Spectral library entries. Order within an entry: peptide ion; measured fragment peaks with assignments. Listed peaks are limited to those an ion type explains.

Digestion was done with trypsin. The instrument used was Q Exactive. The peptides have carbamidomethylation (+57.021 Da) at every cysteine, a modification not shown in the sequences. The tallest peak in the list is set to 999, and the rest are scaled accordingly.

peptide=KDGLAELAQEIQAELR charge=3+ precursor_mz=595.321
101.070|448 <immonium Q>
102.055|311 <immonium E>
175.118|350 <y1>
185.127|95 <LA internal>
200.102|101 <AQ internal>
201.087|84 <AE internal>
242.147|75 <IQ internal>
271.176|122 <y2-NH3>
288.202|415 <y2>
485.268|122 <b5>
488.282|437 <y4>
598.323|89 <y5-H2O>
599.314|150 <y5-NH3>
614.309|342 <b6>
616.337|999 <y5>
727.394|397 <b7>
729.419|571 <y6>
798.429|153 <b8>
858.459|464 <y7>
986.518|126 <y8>
Assignment confidence: secure, 99%